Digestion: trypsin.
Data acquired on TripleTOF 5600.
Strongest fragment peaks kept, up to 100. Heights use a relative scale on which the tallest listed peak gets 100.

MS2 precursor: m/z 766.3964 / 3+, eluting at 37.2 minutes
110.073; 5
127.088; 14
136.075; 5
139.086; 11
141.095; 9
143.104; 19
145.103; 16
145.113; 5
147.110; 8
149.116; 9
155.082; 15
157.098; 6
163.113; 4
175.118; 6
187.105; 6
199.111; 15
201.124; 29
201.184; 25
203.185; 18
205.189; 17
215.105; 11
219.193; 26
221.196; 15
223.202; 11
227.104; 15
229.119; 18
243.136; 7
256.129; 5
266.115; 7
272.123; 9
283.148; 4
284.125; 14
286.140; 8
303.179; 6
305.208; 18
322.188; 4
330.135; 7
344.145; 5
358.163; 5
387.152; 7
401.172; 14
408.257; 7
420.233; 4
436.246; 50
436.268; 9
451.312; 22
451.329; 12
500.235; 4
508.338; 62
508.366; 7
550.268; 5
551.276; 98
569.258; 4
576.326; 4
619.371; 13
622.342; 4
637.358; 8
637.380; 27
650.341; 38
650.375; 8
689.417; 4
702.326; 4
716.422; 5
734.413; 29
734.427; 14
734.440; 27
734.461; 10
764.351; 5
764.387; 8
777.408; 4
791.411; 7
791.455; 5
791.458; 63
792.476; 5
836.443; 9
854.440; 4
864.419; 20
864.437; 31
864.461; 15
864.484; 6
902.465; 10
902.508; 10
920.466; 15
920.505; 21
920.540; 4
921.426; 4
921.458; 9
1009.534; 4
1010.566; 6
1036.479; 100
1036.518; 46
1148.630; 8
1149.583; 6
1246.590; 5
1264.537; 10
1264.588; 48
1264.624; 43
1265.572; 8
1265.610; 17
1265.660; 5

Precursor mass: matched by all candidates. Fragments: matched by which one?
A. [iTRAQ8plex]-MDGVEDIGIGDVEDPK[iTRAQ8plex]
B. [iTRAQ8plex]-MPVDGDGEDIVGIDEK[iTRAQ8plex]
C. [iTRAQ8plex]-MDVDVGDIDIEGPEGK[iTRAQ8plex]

C: [iTRAQ8plex]-MDVDVGDIDIEGPEGK[iTRAQ8plex].

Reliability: very strong, 99%
Peak identities:
- 451.312: y1
- 508.338: y2
- 637.380: y3
- 734.440: y4
- 791.455: y5
- 920.505: y6
- 1148.630: y8
- 436.246: b1
- 551.276: b2
- 650.341: b3
- 864.437: b5
- 921.458: b6
- 1036.479: b7
- 1149.583: b8
- 1264.588: b9
- 619.371: y3-H2O
- 716.422: y4-H2O
- 902.465: y6-H2O
- 1246.590: b9-H2O
- 408.257: a1
- 622.342: a3
- 836.443: a5
- 272.123: int DVG
- 286.140: int GDI
- 344.145: int DID
- 305.208: whole tag